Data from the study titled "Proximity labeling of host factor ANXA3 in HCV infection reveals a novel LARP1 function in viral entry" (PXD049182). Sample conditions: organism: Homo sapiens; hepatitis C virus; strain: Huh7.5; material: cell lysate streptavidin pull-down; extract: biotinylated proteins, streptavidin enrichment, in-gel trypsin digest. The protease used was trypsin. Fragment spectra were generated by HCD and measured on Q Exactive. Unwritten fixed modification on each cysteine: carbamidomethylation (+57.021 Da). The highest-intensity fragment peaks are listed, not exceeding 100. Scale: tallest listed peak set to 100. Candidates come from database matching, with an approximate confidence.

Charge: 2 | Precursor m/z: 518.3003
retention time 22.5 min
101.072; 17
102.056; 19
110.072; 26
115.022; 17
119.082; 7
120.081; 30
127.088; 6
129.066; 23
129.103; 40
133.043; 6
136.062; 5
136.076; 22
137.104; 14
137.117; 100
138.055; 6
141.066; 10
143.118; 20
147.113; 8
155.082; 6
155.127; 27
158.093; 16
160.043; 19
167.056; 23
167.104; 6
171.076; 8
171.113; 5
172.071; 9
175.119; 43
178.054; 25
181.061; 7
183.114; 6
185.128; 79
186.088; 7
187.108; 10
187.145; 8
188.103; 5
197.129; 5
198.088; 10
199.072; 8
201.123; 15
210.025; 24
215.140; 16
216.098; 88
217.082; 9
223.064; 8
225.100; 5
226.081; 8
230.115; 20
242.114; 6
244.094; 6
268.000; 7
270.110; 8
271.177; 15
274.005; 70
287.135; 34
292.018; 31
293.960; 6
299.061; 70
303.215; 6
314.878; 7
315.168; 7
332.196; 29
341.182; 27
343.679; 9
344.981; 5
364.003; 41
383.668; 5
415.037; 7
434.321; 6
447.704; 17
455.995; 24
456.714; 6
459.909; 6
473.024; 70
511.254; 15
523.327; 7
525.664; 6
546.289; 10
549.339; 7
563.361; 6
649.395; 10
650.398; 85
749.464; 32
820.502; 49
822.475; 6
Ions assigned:
  185.128 y_1
  434.321 y_3
  563.361 y_4
  650.398 y_5
  749.464 y_6
  820.502 y_7
  216.098 b_2
  287.135 b_3
  198.088 b_2-H2O
  199.072 b_2-NH3
  270.110 b_3-NH3
  188.103 a_2
  102.056 immonium E
Hits:
- TNAVSEIK(+8)R(+10) 0.99
Modifications: a heavy SILAC label on K8 and a heavy SILAC label on R9
Formula: C30[13C]12H76N8[15N]6O15
Calculated monoisotopic mass: 1034.5839 Da
Matched intensity: 26%
Cleavages seen: 6 of 8
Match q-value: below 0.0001
Neutral mass: 1034.586 Da
Residues the ladder does not order: T1-N2, I7-K8